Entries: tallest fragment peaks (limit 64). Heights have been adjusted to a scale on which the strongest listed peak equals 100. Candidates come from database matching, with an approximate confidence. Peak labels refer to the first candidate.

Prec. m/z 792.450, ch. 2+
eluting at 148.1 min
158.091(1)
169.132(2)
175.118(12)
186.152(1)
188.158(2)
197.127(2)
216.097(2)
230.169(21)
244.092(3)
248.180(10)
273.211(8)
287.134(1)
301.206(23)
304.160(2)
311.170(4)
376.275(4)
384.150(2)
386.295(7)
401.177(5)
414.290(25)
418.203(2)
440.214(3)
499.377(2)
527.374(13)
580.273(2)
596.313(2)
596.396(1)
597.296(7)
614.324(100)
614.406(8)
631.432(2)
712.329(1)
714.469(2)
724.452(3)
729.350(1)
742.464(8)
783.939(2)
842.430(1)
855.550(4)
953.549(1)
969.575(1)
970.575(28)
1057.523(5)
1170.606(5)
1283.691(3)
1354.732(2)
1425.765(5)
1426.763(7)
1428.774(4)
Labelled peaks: 175.12 = y1 +R, 304.16 = y2 +E, 418.20 = y3 +N, 614.32 = y5 +PV, 729.35 = y6 +D, 842.43 = y7 +L, 1057.52 = y9 +SQ, 1170.61 = y10 +I, 1283.69 = y11 +I, 301.21 = b1 +(tmt)-A, 414.29 = b2 +I, 527.37 = b3 +I, 614.41 = b4 +S, 742.46 = b5 +Q, 855.55 = b6 +L, 970.58 = b7 +D, 158.09 = y1-NH3, 287.13 = y2-NH3, 401.18 = y3-NH3, 596.31 = y5-H2O, 597.30 = y5-NH3, 712.33 = y6-NH3, 596.40 = b4-H2O, 724.45 = b5-H2O, 953.55 = b7-NH3, 273.21 = a1, 386.30 = a2, 499.38 = a3, 714.47 = a5, 783.94 = p-NH3(2+), 169.13 = int. PV-CO, 197.13 = int. PV, 216.10 = int. SQ, 244.09 = int. NE, 311.17 = int. PVN, 440.21 = int. PVNE, 230.17 = cleaved tag
Candidates, best first:
  (tmt)-AIISQLDPVNER 0.99
Modified residues: a TMT 6/10/11-plex tag on the N-terminus
Calculated mass: 1582.8882 Da
Bonds covered: 10 of 11
From protein: ATP-dependent RNA helicase A (DHX9, Q08211)
Protein's organism: Homo sapiens
Measured neutral mass: 1582.885 Da
Order not fixed by the main ion series: P8-V9

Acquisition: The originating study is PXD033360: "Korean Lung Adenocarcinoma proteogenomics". Sample from Homo sapiens. Recorded for this sample: material: lung tissue; clinical group: never-smoker lung adenocarcinoma without EGFR or ALK alteration; extract: tryptic peptides, high-pH reversed-phase fraction, global proteome; fraction: 22. Digest: trypsin. The peptide ions were fragmented by HCD; the mass spectrometer was Q Exactive.